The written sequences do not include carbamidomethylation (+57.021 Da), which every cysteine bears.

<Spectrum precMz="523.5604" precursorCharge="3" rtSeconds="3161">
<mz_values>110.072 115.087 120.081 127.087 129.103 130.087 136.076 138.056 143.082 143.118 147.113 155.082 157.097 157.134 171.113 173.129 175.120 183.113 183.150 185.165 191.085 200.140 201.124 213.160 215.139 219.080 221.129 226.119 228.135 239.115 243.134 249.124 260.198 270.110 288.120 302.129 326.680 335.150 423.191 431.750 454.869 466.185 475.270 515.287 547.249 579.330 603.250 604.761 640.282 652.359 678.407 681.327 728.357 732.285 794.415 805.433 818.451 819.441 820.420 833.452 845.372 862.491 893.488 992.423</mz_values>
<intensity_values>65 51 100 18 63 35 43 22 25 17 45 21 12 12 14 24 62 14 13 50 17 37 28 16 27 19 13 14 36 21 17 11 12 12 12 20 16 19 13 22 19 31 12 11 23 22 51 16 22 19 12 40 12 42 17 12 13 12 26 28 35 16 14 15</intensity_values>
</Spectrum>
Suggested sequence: AAM(ox)ADTFLEHMCR - 0.99
Modified residues: oxidation on M3; Formula: C64H101N19O21S3; Theoretical neutral mass: 1567.6582 Da; Error: +0.8 ppm; Explained intensity: 38%; Bond coverage: 10 of 12; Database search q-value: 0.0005; Species: Homo sapiens; Measured neutral mass: 1567.659 Da
Peak labels:
y1	175.120
y2	335.150
y3	466.185
y4	603.250
y4 2+	302.129
y5	732.285
y6	845.372
y6 2+	423.191
y8 2+	547.249
y9 2+	604.761
y10 2+	640.282
b2	143.082
b3-CH4SO	226.119
a2	115.087
int. ADT-H2O	270.110
int. ADT	288.120
Imm-H	110.072
Imm-F	120.081

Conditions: Organism: Homo sapiens. Peptides were generated by digestion with trypsin. The technique used to fragment the peptides was HCD.